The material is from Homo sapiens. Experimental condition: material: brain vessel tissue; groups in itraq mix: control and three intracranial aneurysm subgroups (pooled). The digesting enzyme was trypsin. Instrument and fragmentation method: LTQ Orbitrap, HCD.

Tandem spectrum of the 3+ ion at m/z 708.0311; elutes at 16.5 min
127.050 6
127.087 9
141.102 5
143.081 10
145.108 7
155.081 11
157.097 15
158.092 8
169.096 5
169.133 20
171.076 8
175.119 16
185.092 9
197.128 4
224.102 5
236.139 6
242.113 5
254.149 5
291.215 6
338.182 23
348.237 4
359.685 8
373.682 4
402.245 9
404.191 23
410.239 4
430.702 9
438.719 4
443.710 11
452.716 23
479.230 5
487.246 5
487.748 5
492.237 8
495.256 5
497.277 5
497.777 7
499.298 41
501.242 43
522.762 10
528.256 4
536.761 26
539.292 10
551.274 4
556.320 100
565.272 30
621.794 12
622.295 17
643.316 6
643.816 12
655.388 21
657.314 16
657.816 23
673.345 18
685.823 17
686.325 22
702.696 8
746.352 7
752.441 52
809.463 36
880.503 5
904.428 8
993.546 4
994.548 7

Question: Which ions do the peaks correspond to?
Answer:
  127.087 internal GP-CO
  141.102 internal PA-CO
  143.081 internal GP[Oxidation]-CO
  145.108 cleaved tag
  155.081 internal GP
  157.097 internal VG
  158.092 y1-NH3
  169.096 internal PA
  169.133 internal PV-CO
  171.076 internal GP[Oxidation]
  175.119 y1
  185.092 internal P[Oxidation]A
  197.128 internal PV
  242.113 internal AGP[Oxidation]
  254.149 internal GPV
  373.682 b6++
  402.245 y4
  404.191 b3
  443.710 b8-H2O++
  452.716 b8++
  492.237 b9-H2O++
  495.256 internal P[Oxidation]AGPVG
  497.277 y11++
  499.298 y5
  501.242 b9++
  536.761 b10++
  539.292 y6-NH3
  556.320 y6
  565.272 b11++
  621.794 b12++
  622.295 b12++ isotope
  655.388 y7
  657.314 b13++
  657.816 b13++ isotope
  685.823 b14++
  686.325 b14++ isotope
  746.352 b6
  752.441 y8
  809.463 y9
  880.503 y10
  904.428 b8
  993.546 y11

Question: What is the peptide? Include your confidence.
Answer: [iTRAQ4plex]-SGDRGETGPAGP[Oxidation]AGPVGPVGAR - high, 90%

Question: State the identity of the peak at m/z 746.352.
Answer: m/z 746.352 corresponds to b6, i.e. the first 6 residues (SGDRGE), charge 1+.

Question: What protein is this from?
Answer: Collagen alpha-1(I) chain (COL1A1, P02452), residues 1063 to 1084.

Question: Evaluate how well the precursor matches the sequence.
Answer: +1.4 ppm, based on a calculated m/z of 708.0301.